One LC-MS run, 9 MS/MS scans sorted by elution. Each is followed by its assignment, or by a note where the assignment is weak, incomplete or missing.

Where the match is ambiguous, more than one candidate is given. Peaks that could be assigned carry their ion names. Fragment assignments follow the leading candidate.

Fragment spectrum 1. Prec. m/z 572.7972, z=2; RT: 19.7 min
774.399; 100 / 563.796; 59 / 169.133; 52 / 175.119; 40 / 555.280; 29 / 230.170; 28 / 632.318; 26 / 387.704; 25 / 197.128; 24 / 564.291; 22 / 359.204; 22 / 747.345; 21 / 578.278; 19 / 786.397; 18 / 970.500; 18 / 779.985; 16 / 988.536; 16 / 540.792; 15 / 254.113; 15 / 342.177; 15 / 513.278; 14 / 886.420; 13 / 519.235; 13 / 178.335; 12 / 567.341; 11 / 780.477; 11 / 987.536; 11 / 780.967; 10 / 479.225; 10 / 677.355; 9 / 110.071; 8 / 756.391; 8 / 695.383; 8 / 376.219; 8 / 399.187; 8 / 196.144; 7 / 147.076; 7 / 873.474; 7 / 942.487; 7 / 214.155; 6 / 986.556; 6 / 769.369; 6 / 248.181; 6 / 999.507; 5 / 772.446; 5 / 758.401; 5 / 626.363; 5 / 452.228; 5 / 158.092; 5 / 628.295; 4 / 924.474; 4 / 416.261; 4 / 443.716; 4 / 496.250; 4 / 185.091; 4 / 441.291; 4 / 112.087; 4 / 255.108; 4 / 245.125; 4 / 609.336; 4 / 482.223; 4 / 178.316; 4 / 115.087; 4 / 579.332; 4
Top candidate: no reliable match

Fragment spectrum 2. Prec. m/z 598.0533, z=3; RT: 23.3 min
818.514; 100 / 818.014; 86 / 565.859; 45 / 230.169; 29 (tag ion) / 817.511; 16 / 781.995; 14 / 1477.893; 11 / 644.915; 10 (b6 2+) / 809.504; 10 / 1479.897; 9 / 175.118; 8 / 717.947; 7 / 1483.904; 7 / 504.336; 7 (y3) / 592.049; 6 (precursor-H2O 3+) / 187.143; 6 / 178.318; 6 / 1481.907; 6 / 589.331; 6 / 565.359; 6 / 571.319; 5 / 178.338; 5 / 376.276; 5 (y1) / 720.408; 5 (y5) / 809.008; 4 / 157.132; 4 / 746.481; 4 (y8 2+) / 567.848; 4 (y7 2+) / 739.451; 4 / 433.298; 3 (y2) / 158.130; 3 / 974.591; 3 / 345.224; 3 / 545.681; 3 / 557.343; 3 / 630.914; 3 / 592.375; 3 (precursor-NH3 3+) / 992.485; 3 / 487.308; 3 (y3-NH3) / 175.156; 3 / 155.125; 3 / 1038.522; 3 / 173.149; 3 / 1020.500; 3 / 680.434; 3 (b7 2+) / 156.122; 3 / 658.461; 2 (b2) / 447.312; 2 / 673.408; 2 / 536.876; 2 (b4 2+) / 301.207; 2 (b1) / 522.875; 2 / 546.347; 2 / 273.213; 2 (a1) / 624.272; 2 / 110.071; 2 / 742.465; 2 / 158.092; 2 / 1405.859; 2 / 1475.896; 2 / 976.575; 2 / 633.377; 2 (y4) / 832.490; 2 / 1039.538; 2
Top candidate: (tmt)-AK(tmt)GK(tmt)SEAGK(tmt)
Reliability: fairly confident, 90%
Close rivals: none
Chemical formula: C68[13C]16H146N16[15N]4O21
Precursor error: -0.5 ppm
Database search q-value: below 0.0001
Species: Homo sapiens

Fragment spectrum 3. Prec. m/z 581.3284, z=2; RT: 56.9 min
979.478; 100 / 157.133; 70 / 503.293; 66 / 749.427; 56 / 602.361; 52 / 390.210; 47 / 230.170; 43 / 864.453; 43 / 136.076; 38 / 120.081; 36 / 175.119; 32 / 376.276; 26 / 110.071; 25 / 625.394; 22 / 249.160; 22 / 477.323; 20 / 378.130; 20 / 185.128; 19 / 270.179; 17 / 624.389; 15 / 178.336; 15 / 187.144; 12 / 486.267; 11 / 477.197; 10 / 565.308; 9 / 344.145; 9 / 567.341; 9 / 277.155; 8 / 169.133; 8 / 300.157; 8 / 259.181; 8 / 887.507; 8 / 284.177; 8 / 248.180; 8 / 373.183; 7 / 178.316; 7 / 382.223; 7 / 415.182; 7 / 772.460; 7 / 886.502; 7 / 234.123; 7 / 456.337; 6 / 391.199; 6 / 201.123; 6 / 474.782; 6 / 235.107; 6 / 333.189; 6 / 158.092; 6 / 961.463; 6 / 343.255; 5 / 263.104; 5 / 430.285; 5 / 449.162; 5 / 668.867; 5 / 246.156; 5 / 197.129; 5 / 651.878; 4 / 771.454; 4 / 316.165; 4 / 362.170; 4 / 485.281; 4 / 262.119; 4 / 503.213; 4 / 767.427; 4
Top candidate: not identified

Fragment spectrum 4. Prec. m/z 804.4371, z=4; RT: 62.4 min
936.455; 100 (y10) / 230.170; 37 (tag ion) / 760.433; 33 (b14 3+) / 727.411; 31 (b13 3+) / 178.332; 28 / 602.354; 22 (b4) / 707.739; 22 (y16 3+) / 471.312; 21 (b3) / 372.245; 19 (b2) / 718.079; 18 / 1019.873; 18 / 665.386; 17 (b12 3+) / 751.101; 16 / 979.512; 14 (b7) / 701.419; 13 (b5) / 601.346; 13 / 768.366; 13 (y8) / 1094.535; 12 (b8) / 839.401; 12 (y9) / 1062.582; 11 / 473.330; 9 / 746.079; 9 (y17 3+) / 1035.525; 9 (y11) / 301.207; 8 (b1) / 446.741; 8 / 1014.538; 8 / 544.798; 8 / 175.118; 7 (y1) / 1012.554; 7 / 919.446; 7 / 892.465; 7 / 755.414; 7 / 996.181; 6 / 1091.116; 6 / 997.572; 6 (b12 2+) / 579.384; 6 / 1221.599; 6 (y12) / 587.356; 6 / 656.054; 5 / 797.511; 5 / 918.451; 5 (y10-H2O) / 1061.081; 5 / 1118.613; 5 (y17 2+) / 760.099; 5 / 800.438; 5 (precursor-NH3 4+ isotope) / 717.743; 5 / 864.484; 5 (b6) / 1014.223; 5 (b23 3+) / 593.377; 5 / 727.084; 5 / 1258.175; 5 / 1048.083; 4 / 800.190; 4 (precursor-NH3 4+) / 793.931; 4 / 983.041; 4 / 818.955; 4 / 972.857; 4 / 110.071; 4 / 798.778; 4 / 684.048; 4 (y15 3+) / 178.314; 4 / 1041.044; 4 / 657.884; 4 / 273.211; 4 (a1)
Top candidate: (tmt)-AAVMVYDDANK(tmt)K(tmt)WVPAGGSTGFSR
Reliability: confident, 99%
Close rivals: none
Chemical formula: C136[13C]12H231N34[15N]3O40S
Precursor error: -0.6 ppm
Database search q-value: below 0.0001
Species: Homo sapiens

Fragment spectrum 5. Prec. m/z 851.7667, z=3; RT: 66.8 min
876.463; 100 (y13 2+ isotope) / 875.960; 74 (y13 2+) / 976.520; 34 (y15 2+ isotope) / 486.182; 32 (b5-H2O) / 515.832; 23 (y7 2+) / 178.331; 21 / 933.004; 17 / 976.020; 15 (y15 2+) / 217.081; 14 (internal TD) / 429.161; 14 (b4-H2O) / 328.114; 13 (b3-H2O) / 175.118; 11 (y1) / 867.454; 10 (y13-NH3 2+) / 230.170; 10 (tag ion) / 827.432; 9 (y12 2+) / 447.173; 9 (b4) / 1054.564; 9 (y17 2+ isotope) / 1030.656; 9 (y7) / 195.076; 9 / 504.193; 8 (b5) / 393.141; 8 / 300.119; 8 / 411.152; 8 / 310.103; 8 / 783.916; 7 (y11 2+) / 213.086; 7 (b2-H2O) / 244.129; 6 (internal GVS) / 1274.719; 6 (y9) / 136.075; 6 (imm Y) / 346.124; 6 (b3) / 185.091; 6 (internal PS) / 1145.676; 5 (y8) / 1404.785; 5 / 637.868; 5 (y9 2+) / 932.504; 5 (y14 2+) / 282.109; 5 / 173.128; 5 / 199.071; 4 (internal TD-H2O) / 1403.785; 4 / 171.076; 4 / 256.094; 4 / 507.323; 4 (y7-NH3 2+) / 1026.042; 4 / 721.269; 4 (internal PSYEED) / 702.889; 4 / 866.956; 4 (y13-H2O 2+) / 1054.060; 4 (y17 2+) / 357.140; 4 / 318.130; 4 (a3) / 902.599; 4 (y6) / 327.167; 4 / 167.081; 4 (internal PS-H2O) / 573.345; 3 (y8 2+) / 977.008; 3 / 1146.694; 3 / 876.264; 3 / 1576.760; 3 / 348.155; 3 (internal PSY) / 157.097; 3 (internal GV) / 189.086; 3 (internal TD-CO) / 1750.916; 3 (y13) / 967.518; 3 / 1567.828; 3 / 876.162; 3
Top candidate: (ac)-STDTGVSLPSYEEDQGSK(tmt)LIR
Reliability: confident, 99%
Close rivals: none
Chemical formula: C106[13C]4H178N27[15N]O41
Precursor error: -1.0 ppm
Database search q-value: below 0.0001
Species: Homo sapiens

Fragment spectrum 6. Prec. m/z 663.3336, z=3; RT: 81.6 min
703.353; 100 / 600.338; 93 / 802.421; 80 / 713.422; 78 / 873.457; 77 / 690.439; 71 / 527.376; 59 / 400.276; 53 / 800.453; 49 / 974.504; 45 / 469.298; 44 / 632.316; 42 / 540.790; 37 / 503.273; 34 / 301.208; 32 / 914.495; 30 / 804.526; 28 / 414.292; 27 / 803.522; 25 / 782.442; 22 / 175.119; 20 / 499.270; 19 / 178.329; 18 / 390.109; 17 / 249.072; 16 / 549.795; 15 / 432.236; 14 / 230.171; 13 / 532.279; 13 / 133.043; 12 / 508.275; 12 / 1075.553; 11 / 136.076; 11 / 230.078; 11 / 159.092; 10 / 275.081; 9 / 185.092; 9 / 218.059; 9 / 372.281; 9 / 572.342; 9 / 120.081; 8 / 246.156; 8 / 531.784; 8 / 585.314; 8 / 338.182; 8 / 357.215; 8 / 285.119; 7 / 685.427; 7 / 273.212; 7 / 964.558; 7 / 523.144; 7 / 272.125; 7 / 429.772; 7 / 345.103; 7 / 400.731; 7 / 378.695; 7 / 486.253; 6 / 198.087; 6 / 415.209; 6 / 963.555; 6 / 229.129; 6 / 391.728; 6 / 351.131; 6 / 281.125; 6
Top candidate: unidentified
Seems to contain ions of: (tmt)-ALLYLC(cam)GGDD [z=2] - 249.072 y2, 414.292 b2, 523.144 y5, 527.376 b3, 690.439 b4, 803.522 b5, 963.555 b6

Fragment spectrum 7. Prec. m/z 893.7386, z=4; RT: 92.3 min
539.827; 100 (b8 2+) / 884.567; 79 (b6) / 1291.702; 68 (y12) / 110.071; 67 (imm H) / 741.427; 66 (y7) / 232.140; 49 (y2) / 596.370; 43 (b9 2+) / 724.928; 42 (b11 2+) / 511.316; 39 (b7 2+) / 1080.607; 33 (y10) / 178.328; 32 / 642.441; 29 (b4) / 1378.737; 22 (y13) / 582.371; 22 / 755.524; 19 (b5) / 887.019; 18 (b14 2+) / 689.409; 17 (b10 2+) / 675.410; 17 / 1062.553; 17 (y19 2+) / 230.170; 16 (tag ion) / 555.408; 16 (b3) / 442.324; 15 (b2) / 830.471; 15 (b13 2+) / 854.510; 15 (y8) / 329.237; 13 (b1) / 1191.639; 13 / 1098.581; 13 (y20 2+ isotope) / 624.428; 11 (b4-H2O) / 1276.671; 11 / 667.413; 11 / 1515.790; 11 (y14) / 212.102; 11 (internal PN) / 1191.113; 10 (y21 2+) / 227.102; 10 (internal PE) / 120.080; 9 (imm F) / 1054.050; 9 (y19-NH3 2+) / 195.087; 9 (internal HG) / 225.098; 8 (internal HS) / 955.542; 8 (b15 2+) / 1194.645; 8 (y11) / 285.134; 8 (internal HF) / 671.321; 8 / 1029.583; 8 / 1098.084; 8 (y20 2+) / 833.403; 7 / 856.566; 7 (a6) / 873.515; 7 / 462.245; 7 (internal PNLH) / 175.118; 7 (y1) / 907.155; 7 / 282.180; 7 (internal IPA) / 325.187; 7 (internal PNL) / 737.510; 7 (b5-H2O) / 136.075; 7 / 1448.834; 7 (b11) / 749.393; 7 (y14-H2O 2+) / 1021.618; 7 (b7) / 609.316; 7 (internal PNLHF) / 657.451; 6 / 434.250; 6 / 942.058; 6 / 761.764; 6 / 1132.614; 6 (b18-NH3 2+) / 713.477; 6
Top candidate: (tmt)-VLLSLEHGLWAPNLHFHSPNPEIPALLDGR
Reliability: confident, 99%
Close rivals: none
Chemical formula: C163[13C]4H256N43[15N]O43
Precursor error: -1.4 ppm
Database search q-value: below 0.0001
Species: Homo sapiens

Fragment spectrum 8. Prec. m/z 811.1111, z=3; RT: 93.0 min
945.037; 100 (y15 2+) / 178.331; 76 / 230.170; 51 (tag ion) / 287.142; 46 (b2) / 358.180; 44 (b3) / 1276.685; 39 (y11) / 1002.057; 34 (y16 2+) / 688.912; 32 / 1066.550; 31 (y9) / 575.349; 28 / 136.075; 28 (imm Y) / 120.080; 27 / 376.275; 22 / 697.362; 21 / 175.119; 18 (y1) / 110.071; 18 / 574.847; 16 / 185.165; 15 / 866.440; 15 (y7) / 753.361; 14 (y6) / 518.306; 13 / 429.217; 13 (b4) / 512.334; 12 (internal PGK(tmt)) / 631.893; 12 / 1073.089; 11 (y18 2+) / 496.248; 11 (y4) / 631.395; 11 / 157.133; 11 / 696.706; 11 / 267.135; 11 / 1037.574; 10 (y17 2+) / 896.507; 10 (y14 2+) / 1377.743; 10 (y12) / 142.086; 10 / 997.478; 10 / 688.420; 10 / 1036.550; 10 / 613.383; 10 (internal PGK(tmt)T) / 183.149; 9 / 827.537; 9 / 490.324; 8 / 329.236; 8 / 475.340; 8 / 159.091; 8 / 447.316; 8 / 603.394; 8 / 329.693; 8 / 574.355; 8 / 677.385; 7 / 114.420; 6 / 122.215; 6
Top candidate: (ac)-MLAANPGK(tmt)TPISLLQEYGTR
Reliability: confident, 99%
Close rivals: none
Chemical formula: C105[13C]4H180N27[15N]O32S
Precursor error: -1.2 ppm
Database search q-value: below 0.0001
Species: Homo sapiens

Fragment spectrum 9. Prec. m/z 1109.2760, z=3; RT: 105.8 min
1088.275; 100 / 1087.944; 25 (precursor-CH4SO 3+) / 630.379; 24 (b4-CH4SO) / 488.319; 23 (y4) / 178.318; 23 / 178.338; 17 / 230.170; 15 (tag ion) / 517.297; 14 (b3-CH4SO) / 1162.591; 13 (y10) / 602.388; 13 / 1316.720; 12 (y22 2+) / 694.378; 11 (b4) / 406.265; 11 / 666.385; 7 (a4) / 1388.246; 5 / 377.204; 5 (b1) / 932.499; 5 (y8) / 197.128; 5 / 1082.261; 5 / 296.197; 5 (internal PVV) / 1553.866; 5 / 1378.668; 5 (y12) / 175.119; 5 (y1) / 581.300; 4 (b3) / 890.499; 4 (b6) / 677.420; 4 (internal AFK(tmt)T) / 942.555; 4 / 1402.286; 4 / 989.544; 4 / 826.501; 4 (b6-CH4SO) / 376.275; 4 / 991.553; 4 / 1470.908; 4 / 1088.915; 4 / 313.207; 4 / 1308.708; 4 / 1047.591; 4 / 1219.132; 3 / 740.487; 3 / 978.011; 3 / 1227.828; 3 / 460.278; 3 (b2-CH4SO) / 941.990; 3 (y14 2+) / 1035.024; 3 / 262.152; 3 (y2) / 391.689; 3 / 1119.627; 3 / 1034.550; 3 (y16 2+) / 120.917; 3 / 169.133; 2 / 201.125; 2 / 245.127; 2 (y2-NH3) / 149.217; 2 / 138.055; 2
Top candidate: (tmt)-M(ox)FGIPVVVAVNAFK(tmt)TDTESELDLISR
Reliability: fairly confident, 90%
Close rivals: none
Chemical formula: C144[13C]8H247N33[15N]2O45S
Precursor error: +0.5 ppm
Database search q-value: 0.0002
Species: Homo sapiens

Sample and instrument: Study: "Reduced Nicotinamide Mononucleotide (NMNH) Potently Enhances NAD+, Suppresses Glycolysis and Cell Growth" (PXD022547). Organism of origin: Homo sapiens. Conditions of this sample: material: cultured cells. Peptides were produced with trypsin as the protease. The spectra come from Orbitrap Fusion Lumos, and fragmentation was by HCD.